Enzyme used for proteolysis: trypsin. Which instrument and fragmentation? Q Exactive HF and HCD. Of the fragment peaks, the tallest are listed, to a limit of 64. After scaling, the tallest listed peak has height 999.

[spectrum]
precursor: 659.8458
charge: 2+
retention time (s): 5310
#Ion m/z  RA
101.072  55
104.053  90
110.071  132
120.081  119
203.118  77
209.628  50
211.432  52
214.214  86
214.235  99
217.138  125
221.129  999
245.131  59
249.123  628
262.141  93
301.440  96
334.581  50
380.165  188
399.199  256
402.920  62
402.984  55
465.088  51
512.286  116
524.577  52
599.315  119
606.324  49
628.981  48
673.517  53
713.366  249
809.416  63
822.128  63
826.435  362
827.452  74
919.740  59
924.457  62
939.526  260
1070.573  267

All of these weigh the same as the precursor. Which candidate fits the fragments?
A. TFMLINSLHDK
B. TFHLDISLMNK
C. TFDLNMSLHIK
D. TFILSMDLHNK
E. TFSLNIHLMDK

Option A: TFMLINSLHDK.

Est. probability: 99%
Peak labels: 104.053 immonium M; 110.071 immonium H; 120.081 immonium F; 217.138 int. ML-CO; 221.129 a2; 245.131 int. ML; 249.123 b2; 262.141 y2; 380.165 b3; 399.199 y3; 512.286 y4; 599.315 y5; 606.324 b5; 713.366 y6; 809.416 y7-NH3; 826.435 y7; 939.526 y8; 1070.573 y9